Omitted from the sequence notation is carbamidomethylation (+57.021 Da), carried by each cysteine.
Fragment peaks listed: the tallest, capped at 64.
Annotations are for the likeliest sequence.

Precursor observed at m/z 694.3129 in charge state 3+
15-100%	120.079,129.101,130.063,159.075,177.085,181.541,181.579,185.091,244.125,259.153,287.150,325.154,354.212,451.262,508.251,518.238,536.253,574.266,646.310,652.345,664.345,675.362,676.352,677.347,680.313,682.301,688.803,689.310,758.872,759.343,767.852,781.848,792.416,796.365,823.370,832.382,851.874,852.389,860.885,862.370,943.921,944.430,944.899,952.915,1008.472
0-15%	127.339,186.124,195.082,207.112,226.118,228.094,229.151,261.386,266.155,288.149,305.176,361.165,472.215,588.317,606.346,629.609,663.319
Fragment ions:
177.09  y2 +TG
361.17  y4 +PS
536.25  b5
664.35  b6 +K
1008.47  b9 +QSE
688.80  b13(2+)
781.85  b14(2+) +W
832.38  b15(2+) +T
860.89  b16(2+) +G
952.92  b18(2+) +PS
159.08  y2-18
518.24  b5-18
680.31  b13-17(2+)
823.37  b15-18(2+)
851.87  b16-18(2+)
852.39  b16-17(2+)
943.92  b18-18(2+)
944.43  b18-17(2+)
508.25  a5
689.31  b13(2+) isotope
Best match: (-17.03)-QVSTHKQSESSHGWTGPSTG (90%)
Modifications: cyclisation to pyroglutamate on the N-terminus
Elemental formula: C87H129N27O33
Precursor mass error: -3.7 ppm
Backbone bonds with an ion: 8 of 19
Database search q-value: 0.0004
Source protein: Filaggrin (FLG, P20930)
Protein positions: 796-815
Species: Homo sapiens
Neutral mass: 2079.917 Da
Residues whose order the peaks leave open: Q1-H5, Q7-E9, S10-G13, P17-S18, T19-G20

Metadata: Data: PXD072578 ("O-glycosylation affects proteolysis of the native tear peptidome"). The analysed material came from Homo sapiens. Conditions of this sample: material: tear fluid; extract: endogenous peptides (10 kDa filtrate). Enzyme: none (no digestion step). Acquisition: HCD on Orbitrap Eclipse.